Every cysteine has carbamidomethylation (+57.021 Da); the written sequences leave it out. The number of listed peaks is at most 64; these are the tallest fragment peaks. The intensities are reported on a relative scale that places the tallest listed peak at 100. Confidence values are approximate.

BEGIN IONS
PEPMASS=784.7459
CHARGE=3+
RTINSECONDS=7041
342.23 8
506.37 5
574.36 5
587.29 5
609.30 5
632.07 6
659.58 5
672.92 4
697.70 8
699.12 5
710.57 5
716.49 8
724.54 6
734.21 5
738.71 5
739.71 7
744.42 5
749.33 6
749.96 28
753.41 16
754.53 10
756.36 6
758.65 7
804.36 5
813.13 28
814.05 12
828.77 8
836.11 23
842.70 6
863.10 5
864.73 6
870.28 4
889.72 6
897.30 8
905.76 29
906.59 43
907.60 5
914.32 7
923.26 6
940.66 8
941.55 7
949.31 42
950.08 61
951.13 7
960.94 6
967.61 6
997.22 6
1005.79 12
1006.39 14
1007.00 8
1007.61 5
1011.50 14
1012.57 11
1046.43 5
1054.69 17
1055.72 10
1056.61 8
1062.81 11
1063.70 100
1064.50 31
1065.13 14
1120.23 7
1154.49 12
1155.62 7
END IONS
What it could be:
1. LLDLSWTESCK(+8)PTATEPLFK(+8) (99%)
Formula: C94[13C]12H166N20[15N]4O33S | Precursor mass error: +4.5 ppm | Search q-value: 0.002 | From protein: Protein mono-ADP-ribosyltransferase PARP4 (PARP4, Q9UKK3) | Location: 1284-1303
Ion assignments: b3 = 342.23, y10++ = 574.36, y12++ = 697.70, y13-H2O++ = 753.41, y14++ = 813.13, y15++ = 905.76, y8 = 914.32, y16++ = 949.31, y17++ = 1006.39, y9 = 1011.50, y9 isotope = 1012.57, y18-H2O++ = 1054.69, y18++ = 1063.70, y19++ = 1120.23

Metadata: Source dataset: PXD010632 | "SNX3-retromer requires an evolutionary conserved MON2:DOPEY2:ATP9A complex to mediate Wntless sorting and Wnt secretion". The sample under study is from Homo sapiens. SILAC-labelled (light/medium/heavy) RPE-1 cells lysed in NP40 buffer; GFP nanotrap immunoisolation; pooled beads eluted in LDS buffer; SDS-PAGE separation; LC-MS/MS on LTQ Orbitrap Velos. The protease used was trypsin. Setup: LTQ Orbitrap Velos, CID. Fragment tolerance: 0.5 m/z.